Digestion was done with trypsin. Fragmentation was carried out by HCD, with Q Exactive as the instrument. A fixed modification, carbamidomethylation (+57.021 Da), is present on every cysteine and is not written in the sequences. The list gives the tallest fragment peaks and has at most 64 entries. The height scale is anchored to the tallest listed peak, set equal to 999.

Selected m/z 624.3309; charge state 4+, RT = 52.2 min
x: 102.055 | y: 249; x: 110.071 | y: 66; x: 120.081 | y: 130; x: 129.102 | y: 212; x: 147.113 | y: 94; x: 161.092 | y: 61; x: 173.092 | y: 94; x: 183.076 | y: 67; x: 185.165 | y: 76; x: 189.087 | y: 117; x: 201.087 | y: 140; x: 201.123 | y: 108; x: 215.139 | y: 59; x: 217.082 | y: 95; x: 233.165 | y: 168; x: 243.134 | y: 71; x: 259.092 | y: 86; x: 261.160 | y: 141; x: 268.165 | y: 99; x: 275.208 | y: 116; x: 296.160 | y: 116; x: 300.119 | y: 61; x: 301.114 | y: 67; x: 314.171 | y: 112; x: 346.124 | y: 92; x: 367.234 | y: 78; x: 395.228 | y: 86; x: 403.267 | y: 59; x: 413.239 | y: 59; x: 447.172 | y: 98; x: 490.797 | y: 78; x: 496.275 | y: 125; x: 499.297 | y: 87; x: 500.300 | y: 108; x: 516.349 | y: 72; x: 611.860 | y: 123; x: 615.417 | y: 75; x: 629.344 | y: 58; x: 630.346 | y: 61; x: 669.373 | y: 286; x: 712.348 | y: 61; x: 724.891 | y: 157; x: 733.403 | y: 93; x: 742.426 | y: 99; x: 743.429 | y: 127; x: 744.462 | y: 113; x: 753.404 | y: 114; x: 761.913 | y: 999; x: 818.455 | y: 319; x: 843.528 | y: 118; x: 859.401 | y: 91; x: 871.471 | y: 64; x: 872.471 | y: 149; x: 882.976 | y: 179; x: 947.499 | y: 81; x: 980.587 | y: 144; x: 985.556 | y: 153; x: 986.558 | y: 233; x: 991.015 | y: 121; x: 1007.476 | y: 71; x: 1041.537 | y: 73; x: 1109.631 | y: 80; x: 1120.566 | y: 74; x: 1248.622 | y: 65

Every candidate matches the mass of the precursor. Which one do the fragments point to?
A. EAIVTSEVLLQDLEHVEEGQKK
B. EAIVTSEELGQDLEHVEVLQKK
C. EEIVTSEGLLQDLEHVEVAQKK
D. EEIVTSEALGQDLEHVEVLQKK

The answer is EAIVTSEELGQDLEHVEVLQKK, option B. How many b and y ions does each candidate match? 10 for A, 23 for B, 4 for C and 17 for D.

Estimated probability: 99%
Marked peaks: {"147.11": "y1 +K", "275.21": "y2 +K", "403.27": "y3 +Q", "516.35": "y4 +L", "615.42": "y5 +V", "744.46": "y6 +E", "843.53": "y7 +V", "980.59": "y8 +H", "490.80": "y8(2+)", "1109.63": "y9 +E", "611.86": "y10(2+) +L", "669.37": "y11(2+) +D", "733.40": "y12(2+) +Q", "761.91": "y13(2+) +G", "818.46": "y14(2+) +L", "882.98": "y15(2+) +E", "947.50": "y16(2+) +E", "991.02": "y17(2+) +S", "1041.54": "y18(2+) +T", "201.09": "b2 +EA", "314.17": "b3 +I", "413.24": "b4 +V", "859.40": "b8", "129.10": "y1-H2O", "724.89": "y12-NH3(2+)", "753.40": "y13-NH3(2+)", "183.08": "b2-H2O", "296.16": "b3-H2O", "395.23": "b4-H2O", "496.28": "b5-H2O", "712.35": "b7-H2O", "102.06": "a1", "173.09": "a2", "161.09": "int. TS-CO", "189.09": "int. TS", "201.12": "int. VT", "215.14": "int. EL-CO", "217.08": "int. SE", "243.13": "int. EL", "259.09": "int. EE", "301.11": "int. GQD", "346.12": "int. SEE", "447.17": "int. TSEE", "110.07": "imm. H"}